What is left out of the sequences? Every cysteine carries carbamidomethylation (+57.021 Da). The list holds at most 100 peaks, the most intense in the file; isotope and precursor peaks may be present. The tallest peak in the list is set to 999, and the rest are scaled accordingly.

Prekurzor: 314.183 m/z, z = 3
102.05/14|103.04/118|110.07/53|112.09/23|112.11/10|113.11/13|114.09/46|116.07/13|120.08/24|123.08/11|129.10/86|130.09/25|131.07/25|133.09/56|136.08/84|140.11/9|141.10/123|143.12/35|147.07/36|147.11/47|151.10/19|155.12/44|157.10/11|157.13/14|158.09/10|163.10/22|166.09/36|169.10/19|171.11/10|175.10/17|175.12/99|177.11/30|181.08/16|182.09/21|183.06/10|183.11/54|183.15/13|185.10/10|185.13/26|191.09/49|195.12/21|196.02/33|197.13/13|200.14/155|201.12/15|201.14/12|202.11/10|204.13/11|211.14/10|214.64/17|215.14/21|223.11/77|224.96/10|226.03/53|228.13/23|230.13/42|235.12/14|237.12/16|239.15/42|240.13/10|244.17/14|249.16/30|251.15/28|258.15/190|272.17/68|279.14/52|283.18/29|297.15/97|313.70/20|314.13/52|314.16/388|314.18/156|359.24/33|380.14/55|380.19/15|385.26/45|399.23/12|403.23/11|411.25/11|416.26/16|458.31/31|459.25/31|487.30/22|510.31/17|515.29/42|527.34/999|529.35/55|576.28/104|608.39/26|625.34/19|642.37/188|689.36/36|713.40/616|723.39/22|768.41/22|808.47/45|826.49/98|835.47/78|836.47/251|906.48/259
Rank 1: NLADVRPR, 0.99
Calculated mass: 939.5250 Da | Matched intensity: 41% | Backbone bonds with an ion: 7 of 7 | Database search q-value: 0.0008
Labelled peaks: imm R-NH3 at 112.09; internal LA-CO at 157.13; y1-NH3 at 158.09; y1 at 175.12; internal LA at 185.13; a2 at 200.14; a2+i at 201.14; y3²⁺ at 214.64; b2 at 228.13; y2 at 272.17; precursor³⁺ at 314.18; y3-NH3 at 411.25; y4-NH3 at 510.31; y4 at 527.34; y5-NH3 at 625.34; y5 at 642.37; y6 at 713.40; y7-H2O at 808.47; y7 at 826.49

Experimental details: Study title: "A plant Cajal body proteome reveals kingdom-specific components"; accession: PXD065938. Biological source: Nicotiana benthamiana. Sample details: material: leaf nuclear fractions and isolated Cajal bodies; extract: fluorescence-activated sorted nuclei and particles, crosslink reversed; method: label-free, Orbitrap Exploris 480, top20 HCD; pooled peak list. The protein sample was treated with trypsin for digestion. Multiply charged fragments may be listed at their singly charged m/z, since the data were charge-deconvoluted.